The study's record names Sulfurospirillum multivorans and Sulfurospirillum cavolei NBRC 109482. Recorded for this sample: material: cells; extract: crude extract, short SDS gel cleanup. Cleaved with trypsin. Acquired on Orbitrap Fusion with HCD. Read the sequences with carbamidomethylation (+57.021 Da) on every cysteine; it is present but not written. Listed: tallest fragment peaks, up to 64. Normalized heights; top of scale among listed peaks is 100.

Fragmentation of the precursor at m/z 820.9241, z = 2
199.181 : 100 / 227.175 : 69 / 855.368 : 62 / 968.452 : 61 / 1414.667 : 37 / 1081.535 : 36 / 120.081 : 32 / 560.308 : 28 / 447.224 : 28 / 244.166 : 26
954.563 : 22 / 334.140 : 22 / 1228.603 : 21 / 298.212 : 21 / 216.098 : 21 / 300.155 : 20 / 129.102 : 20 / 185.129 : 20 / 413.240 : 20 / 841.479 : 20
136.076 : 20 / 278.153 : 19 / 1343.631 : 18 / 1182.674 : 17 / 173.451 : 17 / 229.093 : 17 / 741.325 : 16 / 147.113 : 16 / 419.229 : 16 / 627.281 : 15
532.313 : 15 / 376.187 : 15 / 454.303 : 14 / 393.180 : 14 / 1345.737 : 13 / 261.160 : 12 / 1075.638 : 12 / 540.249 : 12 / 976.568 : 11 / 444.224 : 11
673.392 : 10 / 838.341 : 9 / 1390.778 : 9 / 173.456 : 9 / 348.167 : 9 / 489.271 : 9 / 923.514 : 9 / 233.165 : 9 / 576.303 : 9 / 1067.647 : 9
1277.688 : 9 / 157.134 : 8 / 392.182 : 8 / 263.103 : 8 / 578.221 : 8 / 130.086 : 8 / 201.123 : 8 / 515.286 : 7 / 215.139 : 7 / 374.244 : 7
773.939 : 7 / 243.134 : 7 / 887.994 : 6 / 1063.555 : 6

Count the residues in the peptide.
The peptide has 14 residues.

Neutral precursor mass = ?
The expression (m/z − 1.00728) × 2 evaluates to 1639.834 Da.

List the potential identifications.
1. ILADFLINNSFDMK - 99%

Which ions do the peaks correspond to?
147.11: y1 +K
278.15: y2 +M
393.18: y3 +D
540.25: y4 +F
627.28: y5 +S
741.33: y6 +N
855.37: y7 +N
968.45: y8 +I
1081.54: y9 +L
1228.60: y10 +F
1343.63: y11 +D
1414.67: y12 +A
227.18: b2 +IL
298.21: b3 +A
413.24: b4 +D
560.31: b5 +F
673.39: b6 +L
129.10: y1-H2O
130.09: y1-NH3
838.34: y7-NH3
199.18: a2
532.31: a5
157.13: internal-LA-CO
185.13: internal-LA
229.09: internal-NN
233.17: internal-FL-CO
261.16: internal-FL
263.10: internal-DF
300.16: internal-LAD
334.14: internal-ADF
374.24: internal-FLI
376.19: internal-DFL
447.22: internal-LADF
489.27: internal-DFLI
120.08: immonium F

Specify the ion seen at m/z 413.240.
That peak, m/z 413.240, is b4: the first 4 residues (ILAD), charge 1+.

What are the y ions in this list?
y1, y2, y3, y4, y5, y6, y7, y8, y9, y10, y11 and y12.